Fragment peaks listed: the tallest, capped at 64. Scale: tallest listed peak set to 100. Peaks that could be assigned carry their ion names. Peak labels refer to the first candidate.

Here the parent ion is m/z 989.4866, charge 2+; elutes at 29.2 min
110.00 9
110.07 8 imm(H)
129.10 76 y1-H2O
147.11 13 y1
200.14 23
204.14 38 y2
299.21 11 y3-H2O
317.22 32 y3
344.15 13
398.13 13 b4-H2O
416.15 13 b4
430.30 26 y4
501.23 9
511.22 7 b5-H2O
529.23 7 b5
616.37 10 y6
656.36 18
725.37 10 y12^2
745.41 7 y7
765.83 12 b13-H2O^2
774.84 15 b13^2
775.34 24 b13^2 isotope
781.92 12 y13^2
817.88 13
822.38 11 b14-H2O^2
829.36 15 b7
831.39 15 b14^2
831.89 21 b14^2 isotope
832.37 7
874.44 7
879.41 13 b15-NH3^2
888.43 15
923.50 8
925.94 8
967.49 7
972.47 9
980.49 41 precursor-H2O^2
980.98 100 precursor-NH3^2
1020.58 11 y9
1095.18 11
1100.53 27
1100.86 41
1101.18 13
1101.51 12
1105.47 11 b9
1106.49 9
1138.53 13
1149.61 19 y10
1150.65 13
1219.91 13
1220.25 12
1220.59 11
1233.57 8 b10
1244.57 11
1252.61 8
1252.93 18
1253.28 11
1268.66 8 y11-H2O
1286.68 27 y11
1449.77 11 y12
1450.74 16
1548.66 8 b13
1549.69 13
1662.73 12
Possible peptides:
1. EGNDLYHEFKEADILGK [confident, 99%]
Mods: none; Calculated mass: 1976.9480 Da; Explained intensity: 61%; Bonds covered: 12 of 16; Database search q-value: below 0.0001; Protein: ATP synthase subunit beta (atpD, A0A4P6I4U9); Position in protein: 195-211; Stretches of unproven order: E1-D4, A12-D13

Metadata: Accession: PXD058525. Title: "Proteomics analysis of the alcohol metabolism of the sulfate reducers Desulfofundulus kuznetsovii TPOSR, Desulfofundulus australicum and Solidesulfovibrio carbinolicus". Conditions of this sample: material: cells; genotype: wild type; treatment: electron donor: ethanol; dose: 20 mM; medium: sulfate basal medium with cobalt and vitamin B12; time: mid-exponential phase. Proteolysis was carried out with trypsin. The peptide ions were fragmented by HCD; the mass spectrometer was Orbitrap Exploris 480.